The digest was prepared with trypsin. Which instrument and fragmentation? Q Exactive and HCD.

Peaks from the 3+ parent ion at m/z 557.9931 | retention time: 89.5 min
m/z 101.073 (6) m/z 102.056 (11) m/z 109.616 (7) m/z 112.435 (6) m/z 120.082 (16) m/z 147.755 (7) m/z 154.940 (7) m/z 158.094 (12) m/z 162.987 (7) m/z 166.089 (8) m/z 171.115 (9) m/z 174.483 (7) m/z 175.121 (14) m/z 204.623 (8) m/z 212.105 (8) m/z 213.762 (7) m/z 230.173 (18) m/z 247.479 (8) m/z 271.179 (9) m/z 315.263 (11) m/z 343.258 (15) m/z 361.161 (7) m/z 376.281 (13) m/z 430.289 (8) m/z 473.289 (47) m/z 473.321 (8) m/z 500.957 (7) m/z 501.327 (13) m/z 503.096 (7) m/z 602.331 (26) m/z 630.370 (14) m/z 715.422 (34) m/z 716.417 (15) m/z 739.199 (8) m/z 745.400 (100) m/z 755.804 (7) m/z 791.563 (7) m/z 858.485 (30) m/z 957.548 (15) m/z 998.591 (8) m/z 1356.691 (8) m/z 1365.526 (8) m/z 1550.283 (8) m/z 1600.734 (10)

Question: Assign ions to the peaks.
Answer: {"b5+": 745.40, "y5+": 473.29, "y7+": 715.42, "b6+": 858.49, "y6+": 602.33, "cleaved tag": 230.17, "b7+": 957.55, "b1+": 343.26, "b4+": 630.37, "y1+": 175.12, "b3+": 501.33, "y1-NH3+": 158.09, "imm(E)": 102.06, "a1+": 315.26, "internal-GL": 171.12, "y2-NH3+": 271.18, "b2+": 430.29}

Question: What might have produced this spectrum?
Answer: (tmt)-LSAEDLVLEGAGLR
Est. probability: 99%
Other contenders: nothing close

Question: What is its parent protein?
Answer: Laminin subunit gamma-1 (Lamc1, P02468, Mus musculus), residues 588 to 601.